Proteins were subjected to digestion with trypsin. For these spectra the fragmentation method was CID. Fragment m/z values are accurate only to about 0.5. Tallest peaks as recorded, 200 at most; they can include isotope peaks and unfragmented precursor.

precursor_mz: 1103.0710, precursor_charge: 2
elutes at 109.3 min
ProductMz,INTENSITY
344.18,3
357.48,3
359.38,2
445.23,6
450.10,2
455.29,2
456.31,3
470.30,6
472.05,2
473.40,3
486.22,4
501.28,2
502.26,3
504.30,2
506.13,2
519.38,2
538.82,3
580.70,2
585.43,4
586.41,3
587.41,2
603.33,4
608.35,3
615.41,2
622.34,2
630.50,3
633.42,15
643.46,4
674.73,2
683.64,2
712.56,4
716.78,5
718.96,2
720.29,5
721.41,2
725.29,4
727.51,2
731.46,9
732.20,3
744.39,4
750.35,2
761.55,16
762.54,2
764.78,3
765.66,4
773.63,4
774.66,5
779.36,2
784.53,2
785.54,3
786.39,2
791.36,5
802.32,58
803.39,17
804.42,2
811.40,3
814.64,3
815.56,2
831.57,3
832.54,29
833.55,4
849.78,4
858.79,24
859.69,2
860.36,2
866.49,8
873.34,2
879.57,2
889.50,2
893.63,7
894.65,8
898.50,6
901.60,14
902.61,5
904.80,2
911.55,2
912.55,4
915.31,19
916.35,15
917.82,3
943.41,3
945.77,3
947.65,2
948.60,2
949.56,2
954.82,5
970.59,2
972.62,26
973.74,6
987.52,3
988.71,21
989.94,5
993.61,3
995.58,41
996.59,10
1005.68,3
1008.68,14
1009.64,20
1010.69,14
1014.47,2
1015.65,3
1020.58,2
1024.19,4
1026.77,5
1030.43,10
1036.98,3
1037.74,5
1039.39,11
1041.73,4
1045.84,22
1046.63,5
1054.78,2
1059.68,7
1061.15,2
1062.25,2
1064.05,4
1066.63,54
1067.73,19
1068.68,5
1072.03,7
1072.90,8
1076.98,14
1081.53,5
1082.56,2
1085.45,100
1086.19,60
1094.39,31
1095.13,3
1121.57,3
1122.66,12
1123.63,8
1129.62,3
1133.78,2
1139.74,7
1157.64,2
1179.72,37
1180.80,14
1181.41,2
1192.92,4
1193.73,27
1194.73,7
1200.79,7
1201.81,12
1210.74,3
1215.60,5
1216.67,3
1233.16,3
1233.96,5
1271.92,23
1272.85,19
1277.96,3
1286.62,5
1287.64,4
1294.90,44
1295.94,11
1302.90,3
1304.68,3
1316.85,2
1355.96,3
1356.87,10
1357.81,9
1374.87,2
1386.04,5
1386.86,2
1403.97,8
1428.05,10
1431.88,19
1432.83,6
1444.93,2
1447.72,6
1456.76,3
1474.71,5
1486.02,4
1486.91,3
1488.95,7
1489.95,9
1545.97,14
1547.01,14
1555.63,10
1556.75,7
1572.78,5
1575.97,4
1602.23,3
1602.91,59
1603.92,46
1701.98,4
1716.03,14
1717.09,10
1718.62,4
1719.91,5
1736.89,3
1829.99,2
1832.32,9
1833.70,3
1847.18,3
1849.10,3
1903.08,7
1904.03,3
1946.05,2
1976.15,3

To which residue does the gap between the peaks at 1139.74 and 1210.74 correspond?
The gap is 71.00, which matches alanine (A), residue mass 71.04.

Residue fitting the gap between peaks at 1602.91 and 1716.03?
The distance between the peaks is 113.12, which fits the residue mass of leucine or isoleucine (L/I), 113.08.

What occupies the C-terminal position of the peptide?
Arginine (R).

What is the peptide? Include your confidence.
QTFLLGGGHDIAYAQYLATR(+10)
Certainty: 99%

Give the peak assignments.
1602.91	y15
802.32	y15^2
1066.63	y9
1603.92	y15 isotope
1294.90	y11
995.58	y8
1179.72	y10
1094.39	precursor-18^2
832.54	y7
1193.73	b12-17
858.79	y16^2
988.71	y18^2
1009.64	b10-17
915.31	y17^2
1067.73	y9 isotope
1431.88	y12
761.55	y6
633.42	y5
1545.97	y14
1010.69	b10-17 isotope
1716.03	y16
1180.80	y10 isotope
1547.01	y14 isotope
1122.66	b11-17
1039.39	y19^2
1295.94	y11 isotope
996.59	y8 isotope
1717.09	y16 isotope
894.65	b9-17
1123.63	b11-17 isotope
1194.73	b12-17 isotope
893.63	b9-18
1903.08	b18-17
1139.74	b11
470.30	y4
1432.83	y12 isotope
1572.78	b15
643.46	b6-17
603.33	b5
833.55	y7 isotope
585.43	b5-18
473.40	b4-17
1904.03	b18-17 isotope
1210.74	b12
1849.10	b17
1976.15	y18
1121.57	b11-18
911.55	b9
762.54	y6 isotope
615.41	y5-18